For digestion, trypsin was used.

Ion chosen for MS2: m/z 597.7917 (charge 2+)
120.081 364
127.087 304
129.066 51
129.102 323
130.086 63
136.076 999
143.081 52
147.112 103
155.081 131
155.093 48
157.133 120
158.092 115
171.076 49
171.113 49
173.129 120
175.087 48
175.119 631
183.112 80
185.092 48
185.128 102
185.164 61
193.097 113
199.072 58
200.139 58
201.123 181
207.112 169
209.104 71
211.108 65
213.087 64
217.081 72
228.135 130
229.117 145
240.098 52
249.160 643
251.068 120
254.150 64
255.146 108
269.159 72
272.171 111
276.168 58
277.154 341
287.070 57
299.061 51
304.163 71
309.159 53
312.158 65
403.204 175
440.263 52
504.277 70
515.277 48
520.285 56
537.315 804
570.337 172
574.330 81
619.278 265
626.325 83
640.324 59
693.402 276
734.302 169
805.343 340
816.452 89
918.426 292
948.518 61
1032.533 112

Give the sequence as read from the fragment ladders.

For the precursor at m/z 597.7917 in charge state 2+, the neutral mass is 1193.569 Da.

y-ion ladder, read starting at the C-terminus, from H2O plus a proton (19.018):
y1 175.119: +156.101 = R
y3 403.204: +228.085 = perhaps M + P, or N + N (order unknown)
y5 619.278: +216.074 = perhaps C + L/I, or D + T, or E + S (order unknown)
y6 734.302: +115.024 = D
y7 805.343: +71.041 = A
y8 918.426: +113.083 = L/I
From the final y ion to the full peptide (MH+): 276.15 = perhaps L/I + Y (order unknown)

That gives (276.15 Da)LAD(216.074 Da)(228.085 Da)R; these steps do not settle the rest. Read L as L or I.

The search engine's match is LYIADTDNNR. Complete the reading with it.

276.15 Da is LY, whose residues add up to 276.147.
216.074 Da is TD, whose residues add up to 216.075.
228.085 Da is NN, whose residues add up to 228.086.
Total: 1193.568 Da calculated, 1193.569 Da from the precursor.

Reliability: firm, 99%
Fragment annotation: 136.08: immonium Y, 158.09: y1-NH3, 175.12: y1, 249.16: a2, 277.15: b2, 403.20: y3, 619.28: y5, 734.30: y6, 805.34: y7, 918.43: y8